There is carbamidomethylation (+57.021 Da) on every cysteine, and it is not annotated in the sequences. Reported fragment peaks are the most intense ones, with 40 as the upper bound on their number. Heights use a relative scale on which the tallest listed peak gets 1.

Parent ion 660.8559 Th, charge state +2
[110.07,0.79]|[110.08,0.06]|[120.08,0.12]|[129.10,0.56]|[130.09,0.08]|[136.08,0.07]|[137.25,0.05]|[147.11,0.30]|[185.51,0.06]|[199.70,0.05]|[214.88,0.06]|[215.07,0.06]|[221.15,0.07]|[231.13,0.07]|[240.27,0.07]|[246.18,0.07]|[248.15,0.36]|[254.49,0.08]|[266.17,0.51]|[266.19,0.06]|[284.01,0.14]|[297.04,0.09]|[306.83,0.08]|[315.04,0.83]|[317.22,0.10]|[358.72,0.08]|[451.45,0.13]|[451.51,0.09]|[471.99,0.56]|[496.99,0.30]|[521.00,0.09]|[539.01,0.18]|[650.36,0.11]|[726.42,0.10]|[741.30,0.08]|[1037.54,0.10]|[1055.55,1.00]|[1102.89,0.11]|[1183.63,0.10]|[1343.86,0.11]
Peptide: HKAEEVFYAVK
Certainty: 0.99
Also possible: none in contention
Calculated monoisotopic mass: 1319.6874 Da
Error: +7.5 ppm
Intensity explained: 54%
Taxon: Homo sapiens
Neutral mass: 1319.697 Da
Ion assignments:
y1 +K	147.11
y2 +V	246.18
y3 +A	317.22
y6 +VFY	726.42
y9 +AEE	1055.55
y10 +K	1183.63
b2 +HK	266.17
y1-H2O	129.10
y1-NH3	130.09
y9-H2O	1037.54
b2-H2O	248.15
immonium H	110.07
immonium F	120.08
immonium Y	136.08

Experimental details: The sample under study is from Homo sapiens. Peptides were produced with trypsin as the protease. Tandem mass spectra were obtained by HCD.